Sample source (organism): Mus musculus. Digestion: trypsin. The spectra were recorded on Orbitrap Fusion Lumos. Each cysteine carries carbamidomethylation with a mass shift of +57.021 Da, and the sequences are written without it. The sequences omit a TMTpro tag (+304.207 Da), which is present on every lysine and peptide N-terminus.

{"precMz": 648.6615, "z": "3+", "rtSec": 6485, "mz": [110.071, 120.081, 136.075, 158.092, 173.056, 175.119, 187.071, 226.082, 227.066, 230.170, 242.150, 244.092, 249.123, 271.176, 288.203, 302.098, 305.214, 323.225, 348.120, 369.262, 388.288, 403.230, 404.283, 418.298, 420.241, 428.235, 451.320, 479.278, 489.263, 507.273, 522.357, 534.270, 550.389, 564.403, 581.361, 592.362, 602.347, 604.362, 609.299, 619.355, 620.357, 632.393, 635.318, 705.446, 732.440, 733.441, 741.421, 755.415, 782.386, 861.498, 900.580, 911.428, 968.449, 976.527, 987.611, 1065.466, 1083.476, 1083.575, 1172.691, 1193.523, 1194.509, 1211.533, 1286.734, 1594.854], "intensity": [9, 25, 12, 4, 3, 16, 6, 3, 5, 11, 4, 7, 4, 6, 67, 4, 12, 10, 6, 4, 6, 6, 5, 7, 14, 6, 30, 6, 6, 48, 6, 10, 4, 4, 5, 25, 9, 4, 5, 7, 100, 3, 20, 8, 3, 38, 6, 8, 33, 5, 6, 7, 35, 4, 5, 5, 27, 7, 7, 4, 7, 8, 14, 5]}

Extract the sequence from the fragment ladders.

The precursor sits at m/z 648.6615 with charge 3+, so the neutral mass is 1942.963 Da.

y series (read from the C-terminus; start 19.018, water plus a proton):
y1 175.119: +156.101 = R
y2 288.203: +113.084 = L/I
y3 403.230: +115.027 = D
y4 534.270: +131.040 = M
y5 635.318: +101.048 = T
y6 782.386: +147.068 = F
y7 911.428: +129.042 = E
y8 968.449: +57.021 = G
y9 1083.476: +115.027 = D
y10 1211.533: +128.057 = Q
The whole peptide (MH+) lies 732.44 above the last y ion, matching an open gap

Here is the b series, read from the N-terminus and starting from a proton (1.007):
b1 420.241: +419.234 = D with the terminal +304.21
b2 507.273: +87.032 = S
b3 620.357: +113.084 = L/I
b4 733.441: +113.084 = L/I
b5 861.498: +128.057 = Q
b6 976.527: +115.029 = D

The match is the peptide DSLLQDGEFTMDLR. Its calculated mass is 1942.963 Da. Note that the steps do not separate L from I.

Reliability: high
What each peak is: {"620.357": "b3+", "288.203": "y2+", "507.273": "b2+", "733.441": "b4+", "968.449": "y8+", "782.386": "y6+", "1083.476": "y9+", "592.362": "a3+", "120.081": "imm(F)", "635.318": "y5+", "175.119": "y1+", "420.241": "b1+", "305.214": "intact tag", "534.270": "y4+", "602.347": "b3-H2O+", "1211.533": "y10+", "705.446": "a4+", "1194.509": "y10-NH3+", "244.092": "int. QD", "911.428": "y7+", "187.071": "int. GE", "489.263": "b2-H2O+", "403.230": "y3+", "348.120": "int. TMD", "479.278": "a2+", "271.176": "y2-NH3+", "861.498": "b5+", "1065.466": "y9-H2O+", "158.092": "y1-NH3+", "302.098": "int. DGE", "242.150": "int. LQ", "976.527": "b6+", "249.123": "int. FT", "1193.523": "y10-H2O+", "173.056": "int. DG"}